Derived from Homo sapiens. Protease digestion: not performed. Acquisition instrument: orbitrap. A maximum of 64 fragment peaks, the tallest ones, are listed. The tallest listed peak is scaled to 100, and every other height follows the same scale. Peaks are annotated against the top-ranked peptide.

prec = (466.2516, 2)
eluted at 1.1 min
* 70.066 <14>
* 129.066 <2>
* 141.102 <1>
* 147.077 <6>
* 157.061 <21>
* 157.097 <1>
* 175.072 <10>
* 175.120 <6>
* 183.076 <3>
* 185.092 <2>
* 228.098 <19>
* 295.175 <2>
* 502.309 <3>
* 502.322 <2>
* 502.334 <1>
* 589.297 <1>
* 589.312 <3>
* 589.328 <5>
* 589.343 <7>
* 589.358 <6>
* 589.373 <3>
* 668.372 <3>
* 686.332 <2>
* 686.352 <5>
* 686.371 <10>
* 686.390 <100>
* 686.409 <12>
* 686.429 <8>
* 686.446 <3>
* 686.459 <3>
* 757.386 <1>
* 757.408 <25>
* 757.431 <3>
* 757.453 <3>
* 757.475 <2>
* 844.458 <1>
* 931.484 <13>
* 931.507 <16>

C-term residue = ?
Residue: arginine (R).

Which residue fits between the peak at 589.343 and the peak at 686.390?
The two peaks differ by 97.047; this matches proline (P), residue mass 97.053.

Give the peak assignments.
175.120 (y1) | 502.309 (y4) | 589.343 (y5) | 295.175 (y5++) | 686.390 (y6) | 757.431 (y7) | 844.458 (y8) | 175.072 (b2) | 757.386 (b8) | 157.061 (b2-H2O) | 228.098 (b3-H2O) | 147.077 (a2) | 157.097 (int. PS-CO) | 185.092 (int. PS) | 70.066 (immonium P)

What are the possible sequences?
SSAPSAQKR
Estimated confidence: very strong, 99%